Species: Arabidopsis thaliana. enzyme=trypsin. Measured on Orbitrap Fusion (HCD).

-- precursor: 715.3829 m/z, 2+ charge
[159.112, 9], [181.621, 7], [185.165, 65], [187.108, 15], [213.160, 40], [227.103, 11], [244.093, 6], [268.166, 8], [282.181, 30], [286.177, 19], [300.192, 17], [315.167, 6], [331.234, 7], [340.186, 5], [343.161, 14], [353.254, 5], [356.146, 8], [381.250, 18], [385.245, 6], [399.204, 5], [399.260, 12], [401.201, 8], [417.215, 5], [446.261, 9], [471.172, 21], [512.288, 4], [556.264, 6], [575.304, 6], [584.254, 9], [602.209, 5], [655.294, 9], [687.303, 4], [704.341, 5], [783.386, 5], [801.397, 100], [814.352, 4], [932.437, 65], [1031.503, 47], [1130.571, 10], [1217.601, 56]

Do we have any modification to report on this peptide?
Nope.

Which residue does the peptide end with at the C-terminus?
Lysine, written K.

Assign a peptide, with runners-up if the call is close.
IVSVVMPEEDLAK [firm, 99%]

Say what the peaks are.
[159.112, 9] VS-28 internal, [181.621, 7] ?, [185.165, 65] a2, [187.108, 15] VS internal, [213.160, 40] b2, [227.103, 11] PE internal, [244.093, 6] ?, [268.166, 8] VSV-18 internal, [282.181, 30] b3-18, [286.177, 19] VSV internal, [300.192, 17] b3, [315.167, 6] ?, [331.234, 7] y3, [340.186, 5] ?, [343.161, 14] ?, [353.254, 5] ?, [356.146, 8] PEE internal, [381.250, 18] b4-18, [385.245, 6] VSVV internal, [399.204, 5] ?, [399.260, 12] b4, [401.201, 8] y7^2, [417.215, 5] SVVM internal, [446.261, 9] y4, [471.172, 21] PEED internal, [512.288, 4] ?, [556.264, 6] ?, [575.304, 6] y5, [584.254, 9] PEEDL internal, [602.209, 5] ?, [655.294, 9] PEEDLA internal, [687.303, 4] ?, [704.341, 5] y6, [783.386, 5] y7-18, [801.397, 100] y7, [814.352, 4] ?, [932.437, 65] y8, [1031.503, 47] y9, [1130.571, 10] y10, [1217.601, 56] y11

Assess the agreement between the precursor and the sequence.
The calculated m/z equals 715.3840; accordingly, the error equals -1.5 ppm.